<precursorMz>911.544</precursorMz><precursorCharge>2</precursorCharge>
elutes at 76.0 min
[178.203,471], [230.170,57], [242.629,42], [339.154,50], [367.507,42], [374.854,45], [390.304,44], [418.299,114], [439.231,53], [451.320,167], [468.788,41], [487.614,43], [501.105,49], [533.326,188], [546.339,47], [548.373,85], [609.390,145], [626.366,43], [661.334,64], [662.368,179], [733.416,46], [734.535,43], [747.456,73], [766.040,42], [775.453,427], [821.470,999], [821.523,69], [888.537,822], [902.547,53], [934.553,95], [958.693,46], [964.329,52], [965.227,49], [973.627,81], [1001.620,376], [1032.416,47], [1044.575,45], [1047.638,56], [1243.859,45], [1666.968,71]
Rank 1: (+304.21)-IDELLIPDSAK(+304.21) [secure]
Molecular formula: C70[13C]14H142N14[15N]4O25
Monoisotopic mass: 1821.0745 Da
Matched intensity: 69%
Bonds covered: 8 of 10
Protein match: Transforming growth factor-beta-induced protein ig-h3 (Tgfbi, P82198)
Location: 367-377
Taxon: Mus musculus
Specificity: one end was not made by the enzyme
Ion assignments: 451.320 [y1] | 609.390 [y3] | 821.470 [y5] | 934.553 [y6] | 1047.638 [y7] | 418.299 [b1] | 533.326 [b2] | 662.368 [b3] | 775.453 [b4] | 888.537 [b5] | 1001.620 [b6] | 390.304 [a1] | 747.456 [a4] | 973.627 [a6] | 902.547 [parent-H2O 2+]

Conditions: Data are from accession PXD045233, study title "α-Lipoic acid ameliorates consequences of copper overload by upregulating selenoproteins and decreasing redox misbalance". Derived from Mus musculus. The study tests whether alpha-lipoic acid (LA) mitigates copper overload in mouse 3T3-L1 preadipocytes lacking the copper transporter Atp7a, comparing it with the copper chelator bathocuproinedisulfonate (BCS). Wild type and Atp7a knockout cells were treated with or without LA or BCS for 10 days, and their proteomes were compared by TMT-labelled and DIA proteomics. Cells lysed in RIPA buffer; proteins reduced, alkylated, TCA/acetone precipitated and digested; TMTpro labelling without fractionation; Orbitrap Fusion Lumos / Exploris 480 LC-MS/MS. Sample conditions: strain: 3T3-L1; material: preadipocytes; method: TMTpro labelling, no fractionation. Enzyme: trypsin. Peptides were fragmented with HCD.